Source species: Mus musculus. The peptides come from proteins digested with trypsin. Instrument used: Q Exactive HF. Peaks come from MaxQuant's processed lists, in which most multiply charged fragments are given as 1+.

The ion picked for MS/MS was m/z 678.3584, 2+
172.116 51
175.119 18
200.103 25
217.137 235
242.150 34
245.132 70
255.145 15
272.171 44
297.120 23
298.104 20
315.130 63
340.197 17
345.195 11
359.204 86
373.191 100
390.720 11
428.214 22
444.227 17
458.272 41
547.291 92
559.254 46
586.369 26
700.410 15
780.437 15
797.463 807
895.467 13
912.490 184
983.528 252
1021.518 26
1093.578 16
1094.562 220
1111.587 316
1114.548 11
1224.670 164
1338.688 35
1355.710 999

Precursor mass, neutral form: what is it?
The m/z less the proton mass (1.00728), all multiplied by 2, is 1354.702 Da.

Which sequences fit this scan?
- MLQADPNKVSPR (confidence 99%)

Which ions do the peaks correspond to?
{"1355.71": "parent", "797.46": "y7", "1111.59": "y10", "983.53": "y9", "217.14": "a2", "1094.56": "y10-NH3", "912.49": "y8", "1224.67": "y11", "373.19": "b3", "547.29": "y10-H2O++", "359.20": "y3", "245.13": "b2", "315.13": "int(QAD)", "559.25": "b5", "272.17": "y2", "458.27": "y4", "242.15": "int(LQ)", "586.37": "y5", "200.10": "int(QA)", "428.21": "int(LQAD)", "175.12": "y1", "444.23": "b4", "340.20": "int(PNK)", "1093.58": "y10-H2O", "255.15": "y2-NH3", "780.44": "y7-NH3", "700.41": "y6", "895.47": "y8-NH3", "345.20": "a3", "390.72": "y7-NH3++"}